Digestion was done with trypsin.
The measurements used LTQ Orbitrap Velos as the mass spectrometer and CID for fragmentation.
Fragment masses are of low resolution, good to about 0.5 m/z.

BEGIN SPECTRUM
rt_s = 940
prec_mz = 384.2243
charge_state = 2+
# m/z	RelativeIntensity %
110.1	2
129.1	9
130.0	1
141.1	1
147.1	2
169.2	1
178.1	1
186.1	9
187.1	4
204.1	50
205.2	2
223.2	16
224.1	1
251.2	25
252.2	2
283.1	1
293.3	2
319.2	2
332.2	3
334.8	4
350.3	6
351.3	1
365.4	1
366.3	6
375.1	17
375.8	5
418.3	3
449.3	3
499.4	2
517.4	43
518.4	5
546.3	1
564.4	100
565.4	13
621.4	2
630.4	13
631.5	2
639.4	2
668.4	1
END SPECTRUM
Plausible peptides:
* HIVVDGK - 99%
Mods: none
Calculated mass: 766.4337 Da
Intensity explained: 88%
Backbone bonds with an ion: 6 of 6
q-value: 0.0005
Neutral mass: 766.434 Da
Stretches of unproven order: none
Fragment ions:
mz,ion
564.4,b5
204.1,y2
517.4,y5
251.2,b2
375.1,parent-H2O 2+
223.2,a2
565.4,b5 M+1
630.4,y6
129.1,y1-H2O
186.1,y2-H2O
350.3,b3
518.4,y5 M+1
332.2,b3-H2O
449.3,b4
418.3,y4
621.4,b6
631.5,y6 M+1
351.3,b3 M+1